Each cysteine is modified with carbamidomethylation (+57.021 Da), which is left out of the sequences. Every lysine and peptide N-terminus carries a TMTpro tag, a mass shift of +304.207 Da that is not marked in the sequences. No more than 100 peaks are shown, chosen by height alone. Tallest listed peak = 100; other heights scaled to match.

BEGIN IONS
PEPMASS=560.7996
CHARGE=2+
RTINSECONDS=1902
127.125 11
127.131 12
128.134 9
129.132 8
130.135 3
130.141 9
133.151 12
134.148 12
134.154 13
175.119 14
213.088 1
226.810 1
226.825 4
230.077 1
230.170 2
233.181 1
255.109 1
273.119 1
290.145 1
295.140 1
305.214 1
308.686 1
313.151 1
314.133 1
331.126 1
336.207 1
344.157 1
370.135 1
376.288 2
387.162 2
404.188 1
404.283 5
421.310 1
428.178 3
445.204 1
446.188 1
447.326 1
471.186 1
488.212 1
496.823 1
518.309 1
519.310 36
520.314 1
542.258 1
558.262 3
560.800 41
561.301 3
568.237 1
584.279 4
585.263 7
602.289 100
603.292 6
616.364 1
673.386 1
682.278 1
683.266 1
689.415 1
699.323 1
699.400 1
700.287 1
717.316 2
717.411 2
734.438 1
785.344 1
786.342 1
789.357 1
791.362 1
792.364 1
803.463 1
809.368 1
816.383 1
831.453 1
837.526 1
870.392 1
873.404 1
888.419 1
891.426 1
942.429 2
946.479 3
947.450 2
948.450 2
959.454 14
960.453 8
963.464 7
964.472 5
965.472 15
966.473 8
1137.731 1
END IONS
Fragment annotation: y1 +R = 175.119 | y2 +D = 290.145 | y3 +N = 404.188 | y5 +PT = 602.289 | y6 +D = 717.316 | b1 +V = 404.283 | b2 +D = 519.310 | b3 +P = 616.364 | b4 +T = 717.411 | b5 +N = 831.453 | b6 +D = 946.479 | y2-NH3 = 273.119 | y3-NH3 = 387.162 | y4-NH3 = 488.212 | y5-H2O = 584.279 | y5-NH3 = 585.263 | y6-NH3 = 700.287 | b4-H2O = 699.400 | a1 = 376.288 | a4 = 689.415 | a5 = 803.463 | precursor++ = 560.800 | int(DP) = 213.088 | int(ND) = 230.077 | int(PTN-H2O) = 295.140 | int(PTN) = 313.151 | int(DPT) = 314.133 | int(TND) = 331.126 | int(DPTN) = 428.178 | cleaved tag = 305.214 | tag reporter = 127.125 | tag reporter = 127.131 | tag reporter = 128.134 | tag reporter = 129.132 | tag reporter = 130.135 | tag reporter = 130.141 | tag reporter = 133.151 | tag reporter = 134.148 | tag reporter = 134.154 | b2 isotope = 520.314 | precursor++ isotope = 561.301 | y5 isotope = 603.292
Proposed sequence: VDPTNDR
Assignment confidence: 98%
Alternative assignments: none
Modifications: only the fixed ones
Formula: C40[13C]7H78N12[15N]2O17
Theoretical neutral mass: 1119.5845 Da
Precursor mass error: +0.1 ppm
Explained intensity: 79%
Bonds covered: 6 of 6
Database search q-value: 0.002
Neutral mass: 1119.585 Da

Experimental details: Digested with trypsin. The instrument was Orbitrap Fusion Lumos.